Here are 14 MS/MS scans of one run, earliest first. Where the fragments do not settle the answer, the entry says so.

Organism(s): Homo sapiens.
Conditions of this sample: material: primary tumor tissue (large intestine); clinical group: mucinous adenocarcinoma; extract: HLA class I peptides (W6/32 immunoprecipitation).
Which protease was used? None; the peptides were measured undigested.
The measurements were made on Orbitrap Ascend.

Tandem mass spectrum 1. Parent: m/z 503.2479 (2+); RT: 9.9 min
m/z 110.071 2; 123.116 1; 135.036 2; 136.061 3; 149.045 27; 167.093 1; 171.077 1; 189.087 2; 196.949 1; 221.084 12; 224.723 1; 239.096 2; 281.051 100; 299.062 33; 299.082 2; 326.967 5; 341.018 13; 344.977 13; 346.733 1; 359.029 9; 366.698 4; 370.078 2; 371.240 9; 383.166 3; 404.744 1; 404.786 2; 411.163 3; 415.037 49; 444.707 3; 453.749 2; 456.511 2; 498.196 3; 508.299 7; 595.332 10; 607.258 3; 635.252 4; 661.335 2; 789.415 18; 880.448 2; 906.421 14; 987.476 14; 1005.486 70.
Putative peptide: SEGHSHPRV
P(correct): 0.90
Mods: none | Monoisotopic mass: 1004.4788 Da | Share of listed intensity explained: 30% | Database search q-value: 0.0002
Ions assigned: precursor 1005.49, y7 789.42, y5 595.33, y3 371.24, y4 508.30, y6 2+ 366.70, b6 635.25, a4 383.17, b5 498.20, a6 607.26, b8 2+ 444.71, b4 411.16, imm H 110.07, a2 189.09

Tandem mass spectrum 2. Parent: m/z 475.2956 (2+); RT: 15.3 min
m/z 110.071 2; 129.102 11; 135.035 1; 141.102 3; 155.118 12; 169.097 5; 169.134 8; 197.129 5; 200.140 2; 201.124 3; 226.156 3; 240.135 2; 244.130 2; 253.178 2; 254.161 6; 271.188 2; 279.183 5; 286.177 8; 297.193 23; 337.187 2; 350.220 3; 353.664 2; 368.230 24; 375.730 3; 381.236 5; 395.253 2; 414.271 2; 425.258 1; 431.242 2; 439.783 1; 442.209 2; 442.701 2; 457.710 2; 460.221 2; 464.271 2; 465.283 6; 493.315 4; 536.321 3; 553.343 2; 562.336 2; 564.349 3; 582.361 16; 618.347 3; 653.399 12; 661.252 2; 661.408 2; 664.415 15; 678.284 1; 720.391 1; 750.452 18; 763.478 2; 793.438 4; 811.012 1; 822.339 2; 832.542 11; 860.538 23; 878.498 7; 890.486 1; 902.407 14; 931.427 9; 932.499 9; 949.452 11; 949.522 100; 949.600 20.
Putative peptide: AKPAPAKPVA
P(correct): 0.99
Mods: none | Monoisotopic mass: 948.5757 Da | Share of listed intensity explained: 40% | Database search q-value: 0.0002 | From protein: Collagen alpha-3(VI) chain (COL6A3, P12111) | Residues: 2910-2919
Ions assigned: b4 368.23, b9 860.54, b3 297.19, y8 750.45, y6 582.36, b7 664.42, y7 653.40, a9 832.54, y3 286.18, b5 465.28, b3-H2O 279.18, b8 2+ 381.24, int(PAKPV) 493.32, y8 2+ 375.73, b6 536.32, b4-H2O 350.22, int(PAPA) 337.19, y4 414.27, b2 200.14, int(APA) 240.14, int(PAPAKP) 562.34

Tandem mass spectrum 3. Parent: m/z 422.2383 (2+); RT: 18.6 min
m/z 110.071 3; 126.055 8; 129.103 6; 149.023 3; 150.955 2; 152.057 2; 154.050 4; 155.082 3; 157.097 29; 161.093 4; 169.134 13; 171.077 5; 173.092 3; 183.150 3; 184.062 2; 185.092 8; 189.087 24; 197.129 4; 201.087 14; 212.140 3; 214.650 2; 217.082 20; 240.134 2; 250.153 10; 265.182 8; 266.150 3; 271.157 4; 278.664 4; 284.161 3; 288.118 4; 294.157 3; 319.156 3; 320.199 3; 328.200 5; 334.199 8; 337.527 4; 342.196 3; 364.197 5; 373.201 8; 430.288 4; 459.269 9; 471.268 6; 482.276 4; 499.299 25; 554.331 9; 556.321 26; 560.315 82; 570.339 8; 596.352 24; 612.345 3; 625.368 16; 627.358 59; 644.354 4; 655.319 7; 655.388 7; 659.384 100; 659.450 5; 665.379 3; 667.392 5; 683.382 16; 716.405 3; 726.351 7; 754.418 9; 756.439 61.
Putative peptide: SPVTRAAAA
P(correct): 0.99
Mods: none | Monoisotopic mass: 842.4610 Da | Share of listed intensity explained: 51% | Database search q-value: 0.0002 | From protein: Protein unc-45 homolog A (UNC45A, Q9H3U1) | Residues: 918-926
Ions assigned: y7 659.38, y6 560.32, y8 756.44, a2 157.10, int(PVTRAA) 596.35, b7 683.38, int(PV-CO) 169.13, y5 459.27, b8 754.42, b2 185.09, a7 655.39, b5 2+ 271.16, y2 161.09, int(PV) 197.13, b3-H2O 266.15, b7-H2O 665.38, b7 2+ 342.20, b6 612.35, b3 284.16

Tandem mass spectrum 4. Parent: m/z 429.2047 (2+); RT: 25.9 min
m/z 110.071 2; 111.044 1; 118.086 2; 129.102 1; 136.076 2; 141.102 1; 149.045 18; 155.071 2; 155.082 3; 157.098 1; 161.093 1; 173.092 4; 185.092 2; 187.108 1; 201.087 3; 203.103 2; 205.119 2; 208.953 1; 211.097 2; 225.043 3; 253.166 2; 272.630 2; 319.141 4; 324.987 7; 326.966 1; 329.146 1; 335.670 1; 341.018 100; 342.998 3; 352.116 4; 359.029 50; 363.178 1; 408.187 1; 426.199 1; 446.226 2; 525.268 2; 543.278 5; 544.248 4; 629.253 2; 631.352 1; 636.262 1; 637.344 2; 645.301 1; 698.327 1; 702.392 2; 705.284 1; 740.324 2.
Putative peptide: AENPPSGSV
P(correct): 0.90
Mods: none | Monoisotopic mass: 856.3927 Da | Share of listed intensity explained: 10% | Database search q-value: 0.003 | From protein: Mortality factor 4-like protein 2 (MORF4L2, Q15014) | Residues: 64-72
Ions assigned: y6 543.28, a2 173.09, b2 201.09, y5 446.23, y1 118.09, y2 205.12, b8 740.32, y6-H2O 525.27, y2-H2O 187.11, b7-NH3 636.26

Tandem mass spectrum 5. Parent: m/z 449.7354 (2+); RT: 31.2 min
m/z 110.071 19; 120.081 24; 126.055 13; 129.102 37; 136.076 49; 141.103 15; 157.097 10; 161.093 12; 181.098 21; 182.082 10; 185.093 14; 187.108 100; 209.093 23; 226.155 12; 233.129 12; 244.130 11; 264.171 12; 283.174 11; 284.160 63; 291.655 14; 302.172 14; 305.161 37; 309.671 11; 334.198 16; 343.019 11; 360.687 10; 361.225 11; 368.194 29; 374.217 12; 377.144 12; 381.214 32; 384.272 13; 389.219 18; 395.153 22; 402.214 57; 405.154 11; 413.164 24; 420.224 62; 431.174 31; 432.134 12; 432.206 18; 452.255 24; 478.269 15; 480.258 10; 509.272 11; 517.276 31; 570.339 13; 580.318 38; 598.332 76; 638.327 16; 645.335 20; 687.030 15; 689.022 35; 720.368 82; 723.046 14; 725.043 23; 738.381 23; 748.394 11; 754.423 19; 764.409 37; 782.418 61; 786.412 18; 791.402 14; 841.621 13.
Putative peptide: APSPVGAGTAA
P(correct): 0.90
Mods: none | Monoisotopic mass: 897.4556 Da | Share of listed intensity explained: 15% | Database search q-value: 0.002 | From protein: Programmed cell death 6-interacting protein (PDCD6IP, Q8WUM4) | Residues: 773-783
Ions assigned: b9-H2O 720.37, b7 580.32, b5 452.26, b9 738.38, a2 141.10, b10-H2O 791.40, y2 161.09, b6 509.27, y3-H2O 244.13

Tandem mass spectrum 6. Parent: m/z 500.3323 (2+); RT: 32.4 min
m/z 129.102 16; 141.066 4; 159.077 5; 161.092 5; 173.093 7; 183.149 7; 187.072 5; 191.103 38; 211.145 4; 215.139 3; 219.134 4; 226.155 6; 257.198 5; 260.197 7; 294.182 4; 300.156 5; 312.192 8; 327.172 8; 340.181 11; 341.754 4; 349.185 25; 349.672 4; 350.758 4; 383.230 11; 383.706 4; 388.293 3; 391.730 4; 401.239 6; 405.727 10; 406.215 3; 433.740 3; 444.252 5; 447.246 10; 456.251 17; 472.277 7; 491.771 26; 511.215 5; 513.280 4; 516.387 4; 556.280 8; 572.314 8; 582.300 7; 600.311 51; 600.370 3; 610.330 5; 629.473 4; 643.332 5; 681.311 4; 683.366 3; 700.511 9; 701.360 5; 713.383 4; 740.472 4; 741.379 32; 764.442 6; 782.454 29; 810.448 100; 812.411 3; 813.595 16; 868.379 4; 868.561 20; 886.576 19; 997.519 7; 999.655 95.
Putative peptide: GELALKKKI
P(correct): 0.90
Mods: none | Monoisotopic mass: 998.6488 Da | Share of listed intensity explained: 24% | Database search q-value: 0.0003 | From protein: DNA-dependent protein kinase catalytic subunit (PRKDC, P78527) | Residues: 158-166
Ions assigned: precursor 999.66, b8 868.56, y7 813.60, y6 700.51, y2 260.20, a2 159.08, b3 300.16, b2 187.07, y6 2+ 350.76, y4 516.39, y5 629.47, b7 740.47, y3 388.29

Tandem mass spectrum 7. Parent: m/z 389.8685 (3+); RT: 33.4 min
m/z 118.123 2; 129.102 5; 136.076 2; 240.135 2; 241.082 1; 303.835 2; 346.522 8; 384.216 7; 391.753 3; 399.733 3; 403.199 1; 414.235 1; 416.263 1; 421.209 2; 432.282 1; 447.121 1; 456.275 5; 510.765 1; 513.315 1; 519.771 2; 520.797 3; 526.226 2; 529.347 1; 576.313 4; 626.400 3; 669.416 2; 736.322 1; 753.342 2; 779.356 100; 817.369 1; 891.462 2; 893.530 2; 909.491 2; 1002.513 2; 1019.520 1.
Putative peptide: KEYEGEKVSV
P(correct): 0.60
Could also be: another sequence or form, probability 0.40
Ions assigned: imm Y 136.08, b3 421.21, b2-H2O 240.14, y4 432.28, b3-H2O 403.20, b6 736.32
Probably co-isolated: QEERPIRQI [z=3] - y3 416.26, y4 529.35, y5 626.40, b7 909.49

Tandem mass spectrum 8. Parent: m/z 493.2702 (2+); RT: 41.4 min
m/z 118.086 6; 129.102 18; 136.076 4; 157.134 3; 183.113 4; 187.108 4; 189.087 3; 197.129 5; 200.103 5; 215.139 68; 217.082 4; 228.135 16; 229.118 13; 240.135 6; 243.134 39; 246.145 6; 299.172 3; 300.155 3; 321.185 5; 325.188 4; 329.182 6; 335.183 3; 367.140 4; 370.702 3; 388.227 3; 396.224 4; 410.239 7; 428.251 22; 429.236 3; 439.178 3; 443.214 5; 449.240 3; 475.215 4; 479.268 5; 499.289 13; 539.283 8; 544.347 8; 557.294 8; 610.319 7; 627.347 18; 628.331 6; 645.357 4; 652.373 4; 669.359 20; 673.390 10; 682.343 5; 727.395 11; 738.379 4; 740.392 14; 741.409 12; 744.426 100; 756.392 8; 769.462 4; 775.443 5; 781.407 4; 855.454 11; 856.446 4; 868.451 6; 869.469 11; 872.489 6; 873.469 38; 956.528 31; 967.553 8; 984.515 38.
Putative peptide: SEKPNLAQV
P(correct): 0.90
Mods: none | Monoisotopic mass: 984.5240 Da | Share of listed intensity explained: 14% | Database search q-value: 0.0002 | From protein: Organic solute transporter subunit beta (SLC51B, Q86UW2) | Residues: 98-106
Ions assigned: b6 669.36, y2-H2O 228.14, b7 740.39, y2-NH3 229.12, y1 118.09, b8 868.45, y2 246.15, y7 769.46, b2 217.08, b7 2+ 370.70, b6 2+ 335.18, a2 189.09, y3-NH3 300.16, y3-H2O 299.17
Probably co-isolated: IEAEKVAQV [z=2] - b2 243.13, b4 443.21, y5 544.35, y6 673.39, y7 744.43, b8 869.47, y8 873.47

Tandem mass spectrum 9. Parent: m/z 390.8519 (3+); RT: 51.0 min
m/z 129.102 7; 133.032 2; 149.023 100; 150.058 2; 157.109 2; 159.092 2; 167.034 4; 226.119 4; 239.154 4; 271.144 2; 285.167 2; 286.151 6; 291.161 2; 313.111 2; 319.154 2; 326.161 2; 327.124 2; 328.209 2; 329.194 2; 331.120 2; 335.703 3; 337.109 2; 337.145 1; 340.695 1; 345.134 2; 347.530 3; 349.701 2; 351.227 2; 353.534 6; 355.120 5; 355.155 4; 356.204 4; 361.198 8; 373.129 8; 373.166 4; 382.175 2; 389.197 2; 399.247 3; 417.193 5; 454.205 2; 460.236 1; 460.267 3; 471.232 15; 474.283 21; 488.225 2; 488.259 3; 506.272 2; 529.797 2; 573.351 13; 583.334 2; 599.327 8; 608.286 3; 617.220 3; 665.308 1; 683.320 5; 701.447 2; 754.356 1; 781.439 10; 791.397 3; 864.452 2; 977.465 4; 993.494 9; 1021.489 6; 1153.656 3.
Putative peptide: REMAFRTEM
P(correct): 0.90
Mods: none | Monoisotopic mass: 1169.5321 Da | Share of listed intensity explained: 13% | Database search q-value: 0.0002 | From protein: Protein C-mannosyl-transferase DPY19L1 (DPY19L1, Q2PZI1) | Residues: 56-64
Ions assigned: a8 993.49, b2 286.15, b8 1021.49, y5 683.32, b3 417.19, b6 791.40, y1 150.06, a3 389.20, b4 488.23, y6 754.36, y5-H2O 665.31, a4 460.24
Probably co-isolated: RQADKVWRL [z=3] - b2 285.17, b3 356.20, b4 471.23, y3 474.28, y4 573.35, b5 599.33, y5 701.45

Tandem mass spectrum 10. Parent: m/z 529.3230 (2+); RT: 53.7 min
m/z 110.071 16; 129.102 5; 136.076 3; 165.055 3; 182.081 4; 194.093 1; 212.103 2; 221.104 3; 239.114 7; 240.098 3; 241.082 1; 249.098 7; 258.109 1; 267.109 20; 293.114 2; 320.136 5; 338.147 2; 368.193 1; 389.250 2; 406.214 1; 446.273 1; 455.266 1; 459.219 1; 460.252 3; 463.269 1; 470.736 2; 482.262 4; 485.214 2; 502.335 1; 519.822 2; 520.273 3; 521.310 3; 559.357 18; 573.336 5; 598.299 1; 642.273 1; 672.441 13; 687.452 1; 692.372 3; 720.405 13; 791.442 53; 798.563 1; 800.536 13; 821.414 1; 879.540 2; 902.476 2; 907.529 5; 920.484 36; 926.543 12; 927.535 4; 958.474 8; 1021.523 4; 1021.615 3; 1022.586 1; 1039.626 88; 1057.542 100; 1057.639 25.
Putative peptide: QEKLGLTRI
P(correct): 0.90
Mods: none | Monoisotopic mass: 1056.6291 Da | Share of listed intensity explained: 18% | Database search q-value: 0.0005 | From protein: ADP-ribosylation factor 6 (ARF6, P62330) | Residues: 136-144
Ions assigned: precursor 1057.64, y5 559.36, y7 800.54, y6 672.44, b8 926.54, b4-NH3 482.26, b2-H2O 240.10, y3 389.25, b3-H2O 368.19, y4 502.34, b2-NH3 241.08, b2 258.11, b8-NH3 2+ 455.27
Probably co-isolated: HEAFLGREV [z=2] - b2 267.11, b3 338.15, y4 460.25, b4 485.21, y5 573.34, b5 598.30, y6 720.41, y7 791.44, y8 920.48

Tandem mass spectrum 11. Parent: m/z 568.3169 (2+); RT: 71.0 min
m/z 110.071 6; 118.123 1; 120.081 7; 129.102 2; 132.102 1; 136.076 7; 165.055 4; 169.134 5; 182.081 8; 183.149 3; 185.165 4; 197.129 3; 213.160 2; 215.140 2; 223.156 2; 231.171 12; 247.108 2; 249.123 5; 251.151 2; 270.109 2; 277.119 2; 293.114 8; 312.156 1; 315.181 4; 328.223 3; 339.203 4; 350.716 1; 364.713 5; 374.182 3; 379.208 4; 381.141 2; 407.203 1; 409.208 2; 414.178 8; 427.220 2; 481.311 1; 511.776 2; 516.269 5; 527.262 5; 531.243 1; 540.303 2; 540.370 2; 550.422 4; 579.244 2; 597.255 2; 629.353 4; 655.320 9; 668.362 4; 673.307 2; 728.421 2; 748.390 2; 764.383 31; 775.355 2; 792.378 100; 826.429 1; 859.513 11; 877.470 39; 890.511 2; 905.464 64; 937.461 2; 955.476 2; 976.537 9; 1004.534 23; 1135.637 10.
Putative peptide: FEHIQHIVI
P(correct): 0.99
Mods: none | Monoisotopic mass: 1134.6186 Da | Share of listed intensity explained: 74% | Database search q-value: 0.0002
Ions assigned: b6 792.38, b7 905.46, a7 877.47, a6 764.38, b8 1004.53, y2 231.17, y7 859.51, b5 655.32, a8 976.54, b3 414.18, imm F 120.08, imm H 110.07, a2 249.12, int(HIQH) 516.27, b4 527.26, int(HIQ) 379.21, b6-NH3 775.36, int(HI-CO) 223.16, y2-H2O 213.16, b2 277.12, int(HI) 251.15, y1 132.10, y4 481.31
Probably co-isolated: LTDPIQGTEY [z=2] - y1 182.08, b2 215.14, b4 427.22, b5 540.30, y5 597.26, b6 668.36, b8 826.43, b9 955.48

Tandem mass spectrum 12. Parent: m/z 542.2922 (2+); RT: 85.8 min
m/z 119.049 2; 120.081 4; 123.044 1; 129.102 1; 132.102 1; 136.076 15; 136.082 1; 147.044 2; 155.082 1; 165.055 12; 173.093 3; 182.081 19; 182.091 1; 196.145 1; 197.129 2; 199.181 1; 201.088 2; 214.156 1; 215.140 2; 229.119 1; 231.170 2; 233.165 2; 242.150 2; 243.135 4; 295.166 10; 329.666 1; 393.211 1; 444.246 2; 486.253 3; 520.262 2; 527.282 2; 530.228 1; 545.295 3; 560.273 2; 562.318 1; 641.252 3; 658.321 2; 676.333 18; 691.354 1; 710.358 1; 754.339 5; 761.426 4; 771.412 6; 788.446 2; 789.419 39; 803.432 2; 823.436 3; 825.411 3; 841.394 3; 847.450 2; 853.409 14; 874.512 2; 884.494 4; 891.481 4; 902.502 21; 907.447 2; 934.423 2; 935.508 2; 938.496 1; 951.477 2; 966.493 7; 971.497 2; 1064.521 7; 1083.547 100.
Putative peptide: KTDVTMLLY
P(correct): 0.99
Mods: none | Monoisotopic mass: 1082.5682 Da | Share of listed intensity explained: 39% | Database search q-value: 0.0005 | From protein: Nipped-B-like protein (NIPBL, Q6KC79) | Residues: 2422-2430
Ions assigned: b7 789.42, b8 902.50, y1 182.08, b6 676.33, imm Y 136.08, y2 295.17, b7-H2O 771.41, a7 761.43, b8-H2O 884.49, b5 545.30, a8 874.51, b6-H2O 658.32, b5-H2O 527.28, b4 444.25, b6-H2O 2+ 329.67

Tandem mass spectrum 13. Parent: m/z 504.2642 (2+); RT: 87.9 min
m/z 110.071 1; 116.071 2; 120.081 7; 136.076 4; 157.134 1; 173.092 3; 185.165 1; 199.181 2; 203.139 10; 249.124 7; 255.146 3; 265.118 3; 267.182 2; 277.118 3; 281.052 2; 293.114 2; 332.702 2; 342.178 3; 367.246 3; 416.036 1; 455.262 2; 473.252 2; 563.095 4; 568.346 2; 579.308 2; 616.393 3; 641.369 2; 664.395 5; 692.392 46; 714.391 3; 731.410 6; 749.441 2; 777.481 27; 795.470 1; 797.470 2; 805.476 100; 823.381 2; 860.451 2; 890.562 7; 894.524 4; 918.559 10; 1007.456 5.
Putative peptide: FEYILSHV
P(correct): 0.90
Mods: none | Monoisotopic mass: 1006.5124 Da | Share of listed intensity explained: 13% | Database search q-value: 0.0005 | From protein: Dolichyl pyrophosphate Glc1Man9GlcNAc2 alpha-1,3-glucosyltransferase (ALG8, Q9BVK2) | Residues: 74-81
Ions assigned: imm F 120.08, a2 249.12, y6 731.41, imm Y 136.08, y3 342.18, b2 277.12, y2 255.15, y4 455.26, y5 568.35, y7 860.45, imm H 110.07

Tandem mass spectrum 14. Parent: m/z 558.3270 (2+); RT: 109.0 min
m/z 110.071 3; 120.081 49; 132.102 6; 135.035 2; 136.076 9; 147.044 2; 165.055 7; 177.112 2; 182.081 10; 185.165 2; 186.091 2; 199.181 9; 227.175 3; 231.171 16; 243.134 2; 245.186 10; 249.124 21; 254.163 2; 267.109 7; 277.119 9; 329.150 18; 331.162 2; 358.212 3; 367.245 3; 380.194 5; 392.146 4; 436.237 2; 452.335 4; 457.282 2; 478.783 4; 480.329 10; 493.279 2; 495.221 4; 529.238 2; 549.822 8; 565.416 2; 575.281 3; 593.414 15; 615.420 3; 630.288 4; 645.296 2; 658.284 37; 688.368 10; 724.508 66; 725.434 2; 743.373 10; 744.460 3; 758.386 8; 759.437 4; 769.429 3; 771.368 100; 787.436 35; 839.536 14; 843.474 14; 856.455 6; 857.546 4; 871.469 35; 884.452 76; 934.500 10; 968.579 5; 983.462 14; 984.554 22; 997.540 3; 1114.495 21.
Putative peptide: FEDPRLILI
P(correct): 0.99
Mods: none | Monoisotopic mass: 1114.6386 Da | Share of listed intensity explained: 38% | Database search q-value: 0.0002 | From protein: Integrator complex subunit 15 (INTS15, Q96N11) | Residues: 211-219
Ions assigned: y6 724.51, imm F 120.08, b7 871.47, b8 984.55, a2 249.12, int(PRLIL) 593.41, y7 839.54, a7 843.47, int(PRLI) 480.33, y2 245.19, b2 277.12, b6 758.39, y1 132.10, y8 968.58, b3 392.15, y2-H2O 227.18, int(PRL) 367.25, b7 2+ 436.24, b5 645.30
Probably co-isolated: HEIDYILLV [z=2] - y2 231.17, b2 267.11, b3 380.19, b4 495.22, b5 658.28, b6 771.37, b7 884.45, b8 997.54